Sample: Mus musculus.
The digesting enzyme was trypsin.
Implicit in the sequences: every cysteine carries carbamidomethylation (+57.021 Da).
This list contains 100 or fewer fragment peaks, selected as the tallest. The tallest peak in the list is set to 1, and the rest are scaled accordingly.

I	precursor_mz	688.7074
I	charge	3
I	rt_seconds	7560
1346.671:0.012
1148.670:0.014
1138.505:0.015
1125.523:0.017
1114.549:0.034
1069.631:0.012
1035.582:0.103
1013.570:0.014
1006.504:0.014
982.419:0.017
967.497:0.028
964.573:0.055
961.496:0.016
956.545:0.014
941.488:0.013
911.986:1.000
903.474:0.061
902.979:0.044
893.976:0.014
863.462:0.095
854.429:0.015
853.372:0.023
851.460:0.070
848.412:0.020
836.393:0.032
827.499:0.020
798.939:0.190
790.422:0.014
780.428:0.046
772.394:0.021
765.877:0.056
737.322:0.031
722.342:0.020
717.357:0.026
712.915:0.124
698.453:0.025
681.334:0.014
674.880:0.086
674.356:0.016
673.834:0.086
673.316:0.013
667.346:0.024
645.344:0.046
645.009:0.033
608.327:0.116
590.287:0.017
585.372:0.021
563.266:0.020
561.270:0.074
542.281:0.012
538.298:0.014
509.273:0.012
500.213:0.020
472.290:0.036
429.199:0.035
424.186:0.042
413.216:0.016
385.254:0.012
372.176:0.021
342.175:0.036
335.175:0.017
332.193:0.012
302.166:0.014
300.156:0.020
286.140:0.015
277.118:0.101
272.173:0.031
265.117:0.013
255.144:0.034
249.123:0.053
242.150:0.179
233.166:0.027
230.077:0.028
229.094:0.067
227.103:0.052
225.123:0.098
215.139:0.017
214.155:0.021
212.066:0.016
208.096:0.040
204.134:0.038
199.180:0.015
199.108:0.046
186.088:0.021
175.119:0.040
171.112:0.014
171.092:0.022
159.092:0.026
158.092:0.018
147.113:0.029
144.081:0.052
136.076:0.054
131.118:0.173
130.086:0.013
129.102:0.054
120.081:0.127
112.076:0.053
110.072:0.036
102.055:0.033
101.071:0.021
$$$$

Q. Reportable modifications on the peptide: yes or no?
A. No modification to report.

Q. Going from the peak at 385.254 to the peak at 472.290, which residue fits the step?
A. The two peaks differ by 87.036; this matches serine (S), residue mass 87.032.

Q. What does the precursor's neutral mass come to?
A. 2063.100 Da, where the mass equals 3 times (m/z − 1.00728).

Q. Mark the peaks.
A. y16++ at 911.986, y14++ at 798.939, b2 at 242.150, y12++ at 712.915, y16+++ at 608.327, b2-NH3 at 225.123, y15++ at 863.462, y16-NH3++ at 903.474, int(PE) at 227.103, int(PE-CO) at 199.108, y16-H2O++ at 902.979, y1 at 175.119, y4 at 472.290, y2-NH3 at 255.144, immonium E at 102.055, y2 at 272.173, y17-NH3++ at 967.497, y6 at 698.453, a2 at 214.155, immonium Q at 101.071, y5 at 585.372, int(IEE) at 372.176, y7 at 827.499, y1-NH3 at 158.092, y14-NH3++ at 790.422, y8 at 956.545, y3 at 385.254, y9 at 1069.631

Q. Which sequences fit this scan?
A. IQPEGDAQRIEELLSLPR
Estimated confidence: confident
Apparently also in the isolation window: FEFIPSPGNHFIWYQGK (3+, m/z 689.68): y1 at 147.113, y2 at 204.134, b2 at 277.118, y3 at 332.193, b3 at 424.186, y5 at 681.334, y7 at 941.488, y11 at 1346.671